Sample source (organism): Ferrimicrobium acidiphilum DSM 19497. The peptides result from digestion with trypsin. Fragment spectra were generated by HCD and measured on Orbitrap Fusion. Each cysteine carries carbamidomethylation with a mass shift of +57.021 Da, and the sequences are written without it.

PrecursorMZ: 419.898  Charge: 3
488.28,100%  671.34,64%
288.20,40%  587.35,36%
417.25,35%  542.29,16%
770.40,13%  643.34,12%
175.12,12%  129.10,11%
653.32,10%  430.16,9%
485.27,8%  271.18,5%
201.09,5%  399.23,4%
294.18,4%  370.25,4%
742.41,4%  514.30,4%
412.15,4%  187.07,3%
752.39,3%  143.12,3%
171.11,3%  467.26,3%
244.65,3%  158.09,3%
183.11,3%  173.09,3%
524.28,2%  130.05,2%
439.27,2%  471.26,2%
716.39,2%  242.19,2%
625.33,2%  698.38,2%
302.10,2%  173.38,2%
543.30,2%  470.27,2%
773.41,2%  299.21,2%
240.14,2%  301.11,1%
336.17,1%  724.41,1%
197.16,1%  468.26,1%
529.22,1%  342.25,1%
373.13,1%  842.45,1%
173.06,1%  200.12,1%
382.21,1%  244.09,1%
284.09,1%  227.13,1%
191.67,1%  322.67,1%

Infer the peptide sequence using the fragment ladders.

The precursor at m/z 419.898 with charge 3+ has a neutral mass of 1256.672 Da.

y series, C-terminal end first, starting from the mass of water plus a proton (19.018):
y1 175.12: +156.10 = R
y2 288.20: +113.08 = L/I
y3 417.25: +129.05 = E
y4 488.28: +71.03 = A
y5 587.35: +99.07 = V
y6 716.39: +129.04 = E
Between the last y ion and the whole peptide (MH+): 541.29 = an unresolved gap

b series (read from the N-terminus; start 1.007, a proton):
b2 242.19: +241.18 = a gap that could be K + L/I
b3 299.21: +57.02 = G
b4 370.25: +71.04 = A
b5 485.27: +115.02 = D
b6 542.29: +57.02 = G
b7 671.34: +129.05 = E
b8 770.40: +99.06 = V

From these steps alone: {241.18}GADGEVAELR. Leu and Ile weigh the same, so both are written L.

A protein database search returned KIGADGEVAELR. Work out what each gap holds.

KI weighs 241.179, for the gap of 241.18.
Calculated mass 1256.672 Da; observed 1256.672 Da.

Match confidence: 99%
Assigned peaks:
488.28,y4
671.34,b7
288.20,y2
587.35,y5
417.25,y3
542.29,b6
770.40,b8
643.34,a7
175.12,y1
653.32,b7-H2O
485.27,b5
271.18,y2-NH3
201.09,int(AE)
399.23,y3-H2O
294.18,y5^2
370.25,b4
742.41,a8
514.30,a6
187.07,int(AD)
752.39,b8-H2O
143.12,int(IG-CO)
171.11,int(IG)
467.26,b5-H2O
244.65,y4^2
158.09,y1-NH3
173.09,int(AE-CO)
524.28,b6-H2O
716.39,y6
242.19,b2
698.38,y6-H2O
470.27,y4-H2O
299.21,b3
301.11,int(GADG)
336.17,b7^2
342.25,a4
373.13,int(ADGE)
173.06,int(DG)
200.12,y3-H2O^2
244.09,int(GAD)